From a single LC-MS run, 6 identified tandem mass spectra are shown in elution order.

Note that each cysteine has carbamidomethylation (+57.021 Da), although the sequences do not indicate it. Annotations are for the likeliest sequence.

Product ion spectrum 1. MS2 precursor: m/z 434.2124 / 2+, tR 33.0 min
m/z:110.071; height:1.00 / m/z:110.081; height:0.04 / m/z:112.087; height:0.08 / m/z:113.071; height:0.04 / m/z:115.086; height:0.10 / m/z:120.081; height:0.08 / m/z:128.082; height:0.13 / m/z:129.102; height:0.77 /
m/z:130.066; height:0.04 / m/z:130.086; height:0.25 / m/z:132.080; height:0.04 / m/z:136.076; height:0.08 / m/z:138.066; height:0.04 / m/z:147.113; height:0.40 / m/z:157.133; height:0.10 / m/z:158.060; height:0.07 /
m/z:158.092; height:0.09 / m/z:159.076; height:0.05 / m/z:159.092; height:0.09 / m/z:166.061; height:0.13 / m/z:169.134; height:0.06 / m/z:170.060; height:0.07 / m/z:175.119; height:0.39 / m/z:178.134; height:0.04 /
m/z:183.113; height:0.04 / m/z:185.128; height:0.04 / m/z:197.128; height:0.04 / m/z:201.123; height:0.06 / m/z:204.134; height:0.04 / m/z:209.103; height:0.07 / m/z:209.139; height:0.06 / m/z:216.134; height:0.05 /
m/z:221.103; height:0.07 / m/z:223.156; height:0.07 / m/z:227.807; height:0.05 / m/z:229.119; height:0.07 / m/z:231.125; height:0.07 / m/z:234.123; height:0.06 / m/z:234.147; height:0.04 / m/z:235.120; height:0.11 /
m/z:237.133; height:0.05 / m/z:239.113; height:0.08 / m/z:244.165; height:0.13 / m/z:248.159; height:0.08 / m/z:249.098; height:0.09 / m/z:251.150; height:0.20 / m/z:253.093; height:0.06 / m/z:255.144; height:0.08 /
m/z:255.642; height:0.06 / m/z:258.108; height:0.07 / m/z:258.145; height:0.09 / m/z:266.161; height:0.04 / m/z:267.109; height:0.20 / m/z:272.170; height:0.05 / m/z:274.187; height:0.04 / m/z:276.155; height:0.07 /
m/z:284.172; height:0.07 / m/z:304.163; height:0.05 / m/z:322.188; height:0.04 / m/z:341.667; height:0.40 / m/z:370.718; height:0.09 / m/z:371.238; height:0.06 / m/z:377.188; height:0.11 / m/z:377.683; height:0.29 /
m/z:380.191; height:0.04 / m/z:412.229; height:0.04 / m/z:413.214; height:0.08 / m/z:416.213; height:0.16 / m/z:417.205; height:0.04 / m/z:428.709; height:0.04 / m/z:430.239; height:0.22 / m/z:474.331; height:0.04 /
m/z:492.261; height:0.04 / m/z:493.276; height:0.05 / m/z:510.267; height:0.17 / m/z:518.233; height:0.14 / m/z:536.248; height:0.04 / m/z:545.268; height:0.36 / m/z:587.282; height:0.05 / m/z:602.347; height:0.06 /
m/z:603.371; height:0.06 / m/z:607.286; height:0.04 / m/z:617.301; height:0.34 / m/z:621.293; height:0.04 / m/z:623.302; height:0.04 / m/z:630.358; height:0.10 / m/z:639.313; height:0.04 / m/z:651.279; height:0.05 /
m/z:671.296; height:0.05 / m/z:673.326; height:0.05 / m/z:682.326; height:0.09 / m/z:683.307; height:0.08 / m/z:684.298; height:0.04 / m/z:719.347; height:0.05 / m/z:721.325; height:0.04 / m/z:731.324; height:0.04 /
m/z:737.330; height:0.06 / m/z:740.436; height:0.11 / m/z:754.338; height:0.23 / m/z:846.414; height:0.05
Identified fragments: 110.071 is immonium H; 129.102 is y1-H2O+; 130.086 is y1-NH3+; 147.113 is y1+; 201.123 is a2+; 229.119 is b2+; 258.145 is y2-H2O+; 276.155 is y2+; 413.214 is y3+; 492.261 is y4-H2O+; 510.267 is y4+; 621.293 is y5-H2O+; 639.313 is y5+; 721.325 is b6+; 754.338 is y6+
Match: LDEPHEK
Probability: 0.99
Alternatives: n/a
Mass error: -3.6 ppm
Source protein: Ras GTPase-activating protein 2 (Rasa2, P58069)

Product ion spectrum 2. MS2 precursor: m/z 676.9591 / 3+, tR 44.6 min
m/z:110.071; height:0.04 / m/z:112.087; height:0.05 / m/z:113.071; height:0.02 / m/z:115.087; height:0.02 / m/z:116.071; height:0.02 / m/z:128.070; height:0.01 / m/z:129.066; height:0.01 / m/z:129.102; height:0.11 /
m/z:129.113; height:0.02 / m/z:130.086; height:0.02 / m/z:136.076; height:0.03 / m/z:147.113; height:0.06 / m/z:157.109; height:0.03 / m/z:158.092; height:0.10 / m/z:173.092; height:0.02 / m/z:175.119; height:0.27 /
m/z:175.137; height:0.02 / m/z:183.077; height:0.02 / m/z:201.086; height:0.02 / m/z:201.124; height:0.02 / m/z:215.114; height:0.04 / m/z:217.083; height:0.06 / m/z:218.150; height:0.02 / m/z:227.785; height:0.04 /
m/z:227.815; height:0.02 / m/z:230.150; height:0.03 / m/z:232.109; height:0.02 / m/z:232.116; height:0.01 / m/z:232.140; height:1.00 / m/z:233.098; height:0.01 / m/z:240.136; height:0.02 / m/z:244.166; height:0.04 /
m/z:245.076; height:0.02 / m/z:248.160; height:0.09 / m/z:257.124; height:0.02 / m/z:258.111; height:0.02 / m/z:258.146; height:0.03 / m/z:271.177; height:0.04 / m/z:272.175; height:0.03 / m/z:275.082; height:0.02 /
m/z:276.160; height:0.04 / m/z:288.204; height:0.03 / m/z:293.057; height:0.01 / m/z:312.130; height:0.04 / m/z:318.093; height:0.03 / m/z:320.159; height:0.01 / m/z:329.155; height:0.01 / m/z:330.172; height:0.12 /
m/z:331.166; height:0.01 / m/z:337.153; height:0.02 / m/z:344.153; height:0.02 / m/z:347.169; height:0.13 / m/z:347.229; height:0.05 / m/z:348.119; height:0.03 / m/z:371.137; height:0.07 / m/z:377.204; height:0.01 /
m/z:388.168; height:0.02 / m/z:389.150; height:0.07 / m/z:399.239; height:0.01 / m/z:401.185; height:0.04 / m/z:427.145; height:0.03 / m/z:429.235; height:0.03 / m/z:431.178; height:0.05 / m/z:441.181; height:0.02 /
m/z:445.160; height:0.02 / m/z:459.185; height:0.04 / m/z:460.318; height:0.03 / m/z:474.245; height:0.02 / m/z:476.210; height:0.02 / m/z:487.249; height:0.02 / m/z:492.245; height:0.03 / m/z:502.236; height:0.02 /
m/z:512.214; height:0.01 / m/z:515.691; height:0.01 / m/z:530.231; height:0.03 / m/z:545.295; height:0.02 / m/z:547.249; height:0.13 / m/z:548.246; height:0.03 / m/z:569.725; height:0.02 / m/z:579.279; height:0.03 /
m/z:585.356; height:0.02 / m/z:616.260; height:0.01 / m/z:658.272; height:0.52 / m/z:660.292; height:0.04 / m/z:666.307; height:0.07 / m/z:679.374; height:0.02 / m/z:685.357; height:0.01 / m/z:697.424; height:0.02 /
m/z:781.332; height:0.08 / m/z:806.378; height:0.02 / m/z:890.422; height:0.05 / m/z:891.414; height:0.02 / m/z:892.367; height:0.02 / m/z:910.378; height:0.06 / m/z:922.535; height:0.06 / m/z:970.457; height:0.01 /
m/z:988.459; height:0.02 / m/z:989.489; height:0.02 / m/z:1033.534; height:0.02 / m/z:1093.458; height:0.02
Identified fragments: 112.087 is immonium R-NH3; 129.113 is immonium R; 157.109 is y1-H2O+; 158.092 is y1-NH3+; 175.119 is y1+; 230.150 is b2+; 487.249 is b4+; 492.245 is y4+; 512.214 is y9-H2O++; 579.279 is y5+; 616.260 is b11-NH3++; 666.307 is y6+; 685.357 is b6+; 781.332 is y7+; 892.367 is y8-H2O+; 910.378 is y8+; 970.457 is b9-H2O+; 988.459 is b9+
Match: TKQEPTESSMEDSSTTDR
Probability: 0.99
Alternatives: n/a
Mass error: -1.7 ppm
Source protein: B-TFIID TATA-box binding protein associated factor 1 (Btaf1, E9QAE3)

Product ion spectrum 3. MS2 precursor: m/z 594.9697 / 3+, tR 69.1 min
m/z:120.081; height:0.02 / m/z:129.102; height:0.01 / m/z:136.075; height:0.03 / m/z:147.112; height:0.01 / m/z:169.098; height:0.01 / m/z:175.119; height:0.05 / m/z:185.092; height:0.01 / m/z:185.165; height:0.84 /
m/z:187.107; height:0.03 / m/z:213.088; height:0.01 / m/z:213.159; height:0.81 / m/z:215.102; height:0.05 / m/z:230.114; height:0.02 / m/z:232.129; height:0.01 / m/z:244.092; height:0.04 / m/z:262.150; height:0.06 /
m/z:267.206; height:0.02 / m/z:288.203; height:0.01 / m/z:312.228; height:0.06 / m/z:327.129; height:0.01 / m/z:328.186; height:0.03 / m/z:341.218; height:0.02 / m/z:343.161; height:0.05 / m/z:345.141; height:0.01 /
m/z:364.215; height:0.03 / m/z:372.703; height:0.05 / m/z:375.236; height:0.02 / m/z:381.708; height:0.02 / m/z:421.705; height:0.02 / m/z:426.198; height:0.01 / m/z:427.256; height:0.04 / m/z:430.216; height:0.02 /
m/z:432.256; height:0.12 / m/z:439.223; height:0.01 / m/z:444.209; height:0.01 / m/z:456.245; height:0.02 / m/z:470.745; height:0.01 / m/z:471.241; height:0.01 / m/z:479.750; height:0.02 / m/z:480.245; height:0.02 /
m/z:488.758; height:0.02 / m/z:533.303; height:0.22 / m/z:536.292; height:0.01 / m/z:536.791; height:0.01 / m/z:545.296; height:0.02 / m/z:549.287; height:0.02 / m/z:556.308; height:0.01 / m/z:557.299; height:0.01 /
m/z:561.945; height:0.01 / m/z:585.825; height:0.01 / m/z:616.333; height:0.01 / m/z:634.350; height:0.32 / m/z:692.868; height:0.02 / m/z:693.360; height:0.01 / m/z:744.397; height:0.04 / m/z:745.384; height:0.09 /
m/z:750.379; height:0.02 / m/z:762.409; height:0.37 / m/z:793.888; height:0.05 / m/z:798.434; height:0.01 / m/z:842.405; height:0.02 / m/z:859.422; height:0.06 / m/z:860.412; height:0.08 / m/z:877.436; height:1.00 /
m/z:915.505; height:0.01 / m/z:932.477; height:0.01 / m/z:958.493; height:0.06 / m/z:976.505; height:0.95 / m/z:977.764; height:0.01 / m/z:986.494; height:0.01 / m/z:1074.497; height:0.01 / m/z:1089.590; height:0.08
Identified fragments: 175.119 is y1+; 288.203 is y2+; 364.215 is y6++; 549.287 is y10++; 561.945 is y16+++; 692.868 is y13++; 750.379 is y14++; 793.888 is y15++; 842.405 is y16++
Match: VPSDSSLGTPDGRPELR
Probability: 0.90
Alternatives: n/a
Mass error: -2.0 ppm
Source protein: Cdc42-interacting protein 4 (Trip10, Q8CJ53)

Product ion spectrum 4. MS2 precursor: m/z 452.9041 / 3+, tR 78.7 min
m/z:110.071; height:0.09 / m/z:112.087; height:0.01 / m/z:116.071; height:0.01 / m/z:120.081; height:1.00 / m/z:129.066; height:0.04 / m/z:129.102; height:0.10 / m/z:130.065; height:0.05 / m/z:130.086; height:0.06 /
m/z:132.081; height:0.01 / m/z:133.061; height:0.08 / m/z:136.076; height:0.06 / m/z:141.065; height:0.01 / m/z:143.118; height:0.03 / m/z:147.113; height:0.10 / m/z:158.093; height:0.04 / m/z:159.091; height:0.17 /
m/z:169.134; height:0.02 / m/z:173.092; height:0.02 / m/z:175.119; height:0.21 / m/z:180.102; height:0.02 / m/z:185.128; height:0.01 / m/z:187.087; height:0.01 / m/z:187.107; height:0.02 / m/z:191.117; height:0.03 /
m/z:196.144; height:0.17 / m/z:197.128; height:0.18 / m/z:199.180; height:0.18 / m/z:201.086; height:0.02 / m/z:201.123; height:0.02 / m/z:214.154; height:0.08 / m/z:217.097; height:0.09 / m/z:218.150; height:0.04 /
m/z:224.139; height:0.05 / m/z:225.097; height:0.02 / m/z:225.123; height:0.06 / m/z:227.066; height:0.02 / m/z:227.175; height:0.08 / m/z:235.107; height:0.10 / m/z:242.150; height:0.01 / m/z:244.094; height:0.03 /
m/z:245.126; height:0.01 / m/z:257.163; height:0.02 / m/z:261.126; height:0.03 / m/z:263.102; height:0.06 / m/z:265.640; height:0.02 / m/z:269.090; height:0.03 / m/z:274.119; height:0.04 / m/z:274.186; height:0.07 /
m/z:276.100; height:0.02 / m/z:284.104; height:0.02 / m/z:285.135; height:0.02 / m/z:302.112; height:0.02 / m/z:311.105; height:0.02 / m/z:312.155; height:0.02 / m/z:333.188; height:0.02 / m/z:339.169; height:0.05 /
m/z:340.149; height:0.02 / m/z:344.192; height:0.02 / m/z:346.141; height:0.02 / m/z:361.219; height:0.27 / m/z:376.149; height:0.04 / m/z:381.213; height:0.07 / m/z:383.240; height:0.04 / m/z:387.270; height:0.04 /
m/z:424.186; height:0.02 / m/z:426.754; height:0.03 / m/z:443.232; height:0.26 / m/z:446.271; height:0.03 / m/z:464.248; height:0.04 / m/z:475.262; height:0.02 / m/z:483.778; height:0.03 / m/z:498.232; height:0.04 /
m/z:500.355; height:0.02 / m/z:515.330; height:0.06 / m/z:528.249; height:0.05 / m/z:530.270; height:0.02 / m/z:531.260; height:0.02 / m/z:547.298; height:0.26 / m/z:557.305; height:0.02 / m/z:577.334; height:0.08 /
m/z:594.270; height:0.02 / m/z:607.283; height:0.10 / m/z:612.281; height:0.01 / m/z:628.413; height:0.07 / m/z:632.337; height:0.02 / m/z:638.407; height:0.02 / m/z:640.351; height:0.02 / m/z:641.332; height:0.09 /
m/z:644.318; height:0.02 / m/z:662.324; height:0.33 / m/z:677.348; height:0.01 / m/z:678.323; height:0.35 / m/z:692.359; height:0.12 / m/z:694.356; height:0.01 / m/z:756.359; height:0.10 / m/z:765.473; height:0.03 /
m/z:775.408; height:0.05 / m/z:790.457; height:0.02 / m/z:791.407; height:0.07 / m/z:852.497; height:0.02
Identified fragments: 110.071 is immonium H; 112.087 is immonium R-NH3; 120.081 is immonium F; 158.093 is y1-NH3+; 175.119 is y1+; 227.066 is b2-NH3+; 244.094 is b2+; 257.163 is y2-NH3+; 274.186 is y2+; 383.240 is y6++; 387.270 is y3+; 426.754 is y7++; 475.262 is y8-NH3++; 483.778 is y8++; 515.330 is y4+; 557.305 is y9++; 628.413 is y5+; 765.473 is y6+; 852.497 is y7+
Match: DQFNSHIQLVR
Probability: 0.99
Alternatives: n/a
Mass error: -3.0 ppm
Source protein: RING finger protein 214 (Rnf214, Q8BFU3)
Likely interfering peptide: QLDWSVR/2 at m/z 452.24, with 242.150 is b2+; 361.219 is y3+; 547.298 is y4+; 662.324 is y5+; 775.408 is y6+

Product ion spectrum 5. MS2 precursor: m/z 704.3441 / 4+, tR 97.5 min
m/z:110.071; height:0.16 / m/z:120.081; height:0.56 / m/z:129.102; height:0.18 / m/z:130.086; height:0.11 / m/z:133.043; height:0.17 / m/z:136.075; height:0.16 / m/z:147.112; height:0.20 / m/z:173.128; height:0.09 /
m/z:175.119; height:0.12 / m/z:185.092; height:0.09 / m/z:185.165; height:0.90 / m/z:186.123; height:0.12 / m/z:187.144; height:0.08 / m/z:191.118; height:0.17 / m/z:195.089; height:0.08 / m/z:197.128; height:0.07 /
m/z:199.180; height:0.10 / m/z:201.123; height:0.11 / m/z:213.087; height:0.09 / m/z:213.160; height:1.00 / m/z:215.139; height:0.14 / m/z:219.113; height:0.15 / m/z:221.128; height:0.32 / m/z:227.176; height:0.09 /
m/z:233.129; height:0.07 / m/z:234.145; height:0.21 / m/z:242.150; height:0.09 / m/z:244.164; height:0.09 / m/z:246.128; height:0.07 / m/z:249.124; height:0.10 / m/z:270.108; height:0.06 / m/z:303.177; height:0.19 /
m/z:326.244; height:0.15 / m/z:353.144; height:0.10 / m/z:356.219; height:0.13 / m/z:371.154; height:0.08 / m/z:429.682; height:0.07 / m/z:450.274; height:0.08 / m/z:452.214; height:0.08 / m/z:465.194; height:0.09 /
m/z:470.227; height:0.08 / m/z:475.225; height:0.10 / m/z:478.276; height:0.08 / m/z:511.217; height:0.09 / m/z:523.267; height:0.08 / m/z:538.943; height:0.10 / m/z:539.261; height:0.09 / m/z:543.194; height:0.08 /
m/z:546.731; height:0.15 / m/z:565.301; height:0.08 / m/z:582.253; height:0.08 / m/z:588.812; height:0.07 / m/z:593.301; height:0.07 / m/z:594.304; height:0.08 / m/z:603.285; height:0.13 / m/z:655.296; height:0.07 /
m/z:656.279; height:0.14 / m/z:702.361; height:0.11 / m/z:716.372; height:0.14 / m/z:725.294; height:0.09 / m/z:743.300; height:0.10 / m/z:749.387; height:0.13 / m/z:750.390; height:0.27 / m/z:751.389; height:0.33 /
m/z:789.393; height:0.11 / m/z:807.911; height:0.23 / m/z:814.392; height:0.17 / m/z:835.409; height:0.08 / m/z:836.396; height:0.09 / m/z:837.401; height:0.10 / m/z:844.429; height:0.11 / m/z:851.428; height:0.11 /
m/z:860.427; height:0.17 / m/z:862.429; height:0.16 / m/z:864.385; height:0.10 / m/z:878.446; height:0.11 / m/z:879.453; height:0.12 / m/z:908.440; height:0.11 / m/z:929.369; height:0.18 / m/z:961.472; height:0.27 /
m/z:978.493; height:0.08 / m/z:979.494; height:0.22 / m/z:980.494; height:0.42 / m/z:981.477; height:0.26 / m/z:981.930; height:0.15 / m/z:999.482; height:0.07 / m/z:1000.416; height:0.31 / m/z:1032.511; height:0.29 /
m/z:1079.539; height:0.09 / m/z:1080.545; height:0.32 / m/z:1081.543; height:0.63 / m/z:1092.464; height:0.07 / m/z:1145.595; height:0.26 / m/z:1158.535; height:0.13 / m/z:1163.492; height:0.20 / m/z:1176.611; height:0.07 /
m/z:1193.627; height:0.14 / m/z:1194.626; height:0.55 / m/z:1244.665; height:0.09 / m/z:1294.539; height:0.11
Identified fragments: 110.071 is immonium H; 120.081 is immonium F; 129.102 is y1-H2O+; 130.086 is y1-NH3+; 133.043 is immonium C(cam); 147.112 is y1+; 195.089 is b2+; 197.128 is y3++; 242.150 is internal-GAL; 270.108 is internal-PDG; 371.154 is internal-PDGT; 450.274 is y4+; 465.194 is b9++; 470.227 is internal-PDGTV; 538.943 is y16+++; 543.194 is b5+; 565.301 is y5+; 656.279 is b6+; 702.361 is y6+; 725.294 is b7-H2O+; 743.300 is b7+; 750.390 is y15-H2O++; 789.393 is y7+; 807.911 is y16++; 851.428 is y17++; 860.427 is y8+; 929.369 is b9+; 961.472 is y9+; 1000.416 is b10+; 1032.511 is y10+; 1145.595 is y11+; 1244.665 is y12+
Match: GHSTCLSEGALSPDGTVLATASHDGFVK
Probability: 0.90
Alternatives: n/a
Mass error: +6.5 ppm
Source protein: Enhancer of mRNA-decapping protein 4 (Edc4, Q3UJB9)

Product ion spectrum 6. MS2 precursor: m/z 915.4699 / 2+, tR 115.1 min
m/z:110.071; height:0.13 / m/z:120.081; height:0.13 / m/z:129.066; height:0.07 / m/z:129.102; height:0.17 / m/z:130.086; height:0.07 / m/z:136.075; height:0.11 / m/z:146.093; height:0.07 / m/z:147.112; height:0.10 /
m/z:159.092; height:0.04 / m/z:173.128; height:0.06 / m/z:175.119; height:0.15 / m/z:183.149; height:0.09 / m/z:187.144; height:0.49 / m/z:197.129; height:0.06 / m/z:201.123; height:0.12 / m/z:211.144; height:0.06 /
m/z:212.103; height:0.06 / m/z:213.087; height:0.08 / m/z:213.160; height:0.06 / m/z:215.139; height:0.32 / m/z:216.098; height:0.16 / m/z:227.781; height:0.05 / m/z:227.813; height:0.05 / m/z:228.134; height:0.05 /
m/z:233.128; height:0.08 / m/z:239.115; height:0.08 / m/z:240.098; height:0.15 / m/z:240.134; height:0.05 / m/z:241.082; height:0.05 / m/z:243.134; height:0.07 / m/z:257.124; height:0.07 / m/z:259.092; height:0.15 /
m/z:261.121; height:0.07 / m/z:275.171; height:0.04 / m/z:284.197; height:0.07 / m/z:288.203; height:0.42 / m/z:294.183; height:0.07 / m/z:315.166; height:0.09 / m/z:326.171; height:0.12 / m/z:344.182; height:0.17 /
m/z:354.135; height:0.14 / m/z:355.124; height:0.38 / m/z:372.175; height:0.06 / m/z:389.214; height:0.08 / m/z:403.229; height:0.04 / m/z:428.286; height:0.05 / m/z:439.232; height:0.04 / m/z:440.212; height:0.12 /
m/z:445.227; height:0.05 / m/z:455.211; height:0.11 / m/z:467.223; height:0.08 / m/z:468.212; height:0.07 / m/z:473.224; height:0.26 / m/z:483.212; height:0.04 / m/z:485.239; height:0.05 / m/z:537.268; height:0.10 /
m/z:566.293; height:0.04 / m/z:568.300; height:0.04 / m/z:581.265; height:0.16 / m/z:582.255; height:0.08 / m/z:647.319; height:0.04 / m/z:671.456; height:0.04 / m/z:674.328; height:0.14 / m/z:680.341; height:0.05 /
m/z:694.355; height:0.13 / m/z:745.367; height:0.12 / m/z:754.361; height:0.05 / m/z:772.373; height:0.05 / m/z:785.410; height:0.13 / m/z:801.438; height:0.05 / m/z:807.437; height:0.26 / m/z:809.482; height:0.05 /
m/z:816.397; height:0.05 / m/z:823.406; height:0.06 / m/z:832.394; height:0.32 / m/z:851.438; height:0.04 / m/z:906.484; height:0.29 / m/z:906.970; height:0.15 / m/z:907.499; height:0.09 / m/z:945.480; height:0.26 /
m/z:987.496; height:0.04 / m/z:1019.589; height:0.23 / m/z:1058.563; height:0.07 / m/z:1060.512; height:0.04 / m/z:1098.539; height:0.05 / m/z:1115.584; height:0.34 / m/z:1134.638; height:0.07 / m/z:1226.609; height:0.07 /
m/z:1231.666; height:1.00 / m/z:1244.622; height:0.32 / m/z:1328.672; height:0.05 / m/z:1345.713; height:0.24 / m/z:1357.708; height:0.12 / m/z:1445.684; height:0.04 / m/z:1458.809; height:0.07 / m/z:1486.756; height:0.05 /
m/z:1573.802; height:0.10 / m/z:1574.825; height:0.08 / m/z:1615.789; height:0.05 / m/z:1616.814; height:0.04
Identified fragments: 136.075 is immonium Y; 175.119 is y1+; 239.115 is b2-H2O+; 240.098 is b2-NH3+; 257.124 is b2+; 288.203 is y2+; 326.171 is internal-PDL; 355.124 is b3-NH3+; 403.229 is y3+; 440.212 is internal-DLNP; 467.223 is b4-H2O+; 468.212 is b4-NH3+; 485.239 is b4+; 566.293 is y4+; 581.265 is b5-H2O+; 582.255 is b5-NH3+; 694.355 is y5+; 807.437 is y6+; 851.438 is y14++; 1019.589 is y8+; 1231.666 is y10+; 1328.672 is y11-NH3+; 1345.713 is y11+
Match: QQDLNPDLVLQYDIR
Probability: 0.99
Alternatives: n/a
Mass error: -3.6 ppm
Source protein: DNA polymerase alpha catalytic subunit (Pola1, P33609)

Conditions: The material is from Mus musculus. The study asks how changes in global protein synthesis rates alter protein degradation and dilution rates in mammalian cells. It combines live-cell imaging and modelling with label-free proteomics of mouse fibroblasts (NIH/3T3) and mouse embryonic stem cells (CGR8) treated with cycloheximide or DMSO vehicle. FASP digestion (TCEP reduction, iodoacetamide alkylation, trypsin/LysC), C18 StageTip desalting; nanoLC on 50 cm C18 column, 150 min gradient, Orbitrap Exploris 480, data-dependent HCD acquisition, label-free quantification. Peptides were generated by digestion with trypsin. Fragmentation by HCD; spectra measured on Orbitrap Exploris 480.